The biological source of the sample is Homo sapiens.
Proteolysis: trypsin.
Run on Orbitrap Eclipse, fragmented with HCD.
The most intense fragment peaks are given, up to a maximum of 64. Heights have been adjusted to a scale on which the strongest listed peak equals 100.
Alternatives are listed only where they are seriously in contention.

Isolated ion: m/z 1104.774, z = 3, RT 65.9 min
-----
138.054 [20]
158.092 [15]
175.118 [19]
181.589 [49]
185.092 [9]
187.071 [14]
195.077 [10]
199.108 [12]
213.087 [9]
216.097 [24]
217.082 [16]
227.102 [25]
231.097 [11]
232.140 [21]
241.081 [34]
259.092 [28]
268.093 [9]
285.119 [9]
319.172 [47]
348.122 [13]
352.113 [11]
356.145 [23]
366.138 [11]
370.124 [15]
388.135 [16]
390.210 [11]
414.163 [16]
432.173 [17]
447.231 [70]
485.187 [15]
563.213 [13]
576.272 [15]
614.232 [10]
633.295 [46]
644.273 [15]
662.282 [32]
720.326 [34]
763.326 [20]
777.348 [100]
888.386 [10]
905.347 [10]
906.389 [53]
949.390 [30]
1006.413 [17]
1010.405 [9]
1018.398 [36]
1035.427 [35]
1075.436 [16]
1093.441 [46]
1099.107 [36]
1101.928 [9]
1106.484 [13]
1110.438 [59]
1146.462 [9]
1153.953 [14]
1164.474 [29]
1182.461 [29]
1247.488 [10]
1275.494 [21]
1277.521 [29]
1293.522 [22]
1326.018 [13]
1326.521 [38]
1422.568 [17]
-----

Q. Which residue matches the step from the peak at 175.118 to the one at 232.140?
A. The peaks are 57.022 apart, matching glycine (G) with residue mass 57.021.

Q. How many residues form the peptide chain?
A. 32 residues in total.

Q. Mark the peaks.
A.
175.118 → y1
232.140 → y2
319.172 → y3
390.210 → y4
447.231 → y5
576.272 → y6
633.295 → y7
720.326 → y8
777.348 → y9
906.389 → y10
1035.427 → y11
1164.474 → y12
1293.522 → y13
1422.568 → y14
905.347 → y17(2+)
1018.398 → y19(2+)
1110.438 → y21(2+)
1153.953 → y22(2+)
1182.461 → y23(2+)
1275.494 → y25(2+)
1326.018 → y26(2+)
216.097 → b2
432.173 → b4
563.213 → b5
662.282 → b6
763.326 → b7
949.390 → b9
1006.413 → b10
1093.441 → b11
1277.521 → b13
158.092 → y1-17
888.386 → y10-18
1146.462 → y12-18
1101.928 → y21-17(2+)
285.119 → b3-18
414.163 → b4-18
644.273 → b6-18
1075.436 → b11-18
1099.107 → precursor-17(3+)
185.092 → internal SP
187.071 → internal GE
199.108 → internal PE-28
217.082 → internal SE
227.102 → internal PE
231.097 → internal EE-28
241.081 → internal EE-18
259.092 → internal EE
348.122 → internal SEM
356.145 → internal PEE
370.124 → internal EEE-18
388.135 → internal EEE
485.187 → internal PEEE
614.232 → internal PEEEE
1326.521 → y26(2+) M+1

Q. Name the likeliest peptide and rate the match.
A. SQSEMVTGEGSPSPEEEEEEEEEGSGEGASGR, probability 99%

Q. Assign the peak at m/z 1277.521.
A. m/z 1277.521 = b13; the first 13 residues (SQSEMVTGEGSPS), charge 1+.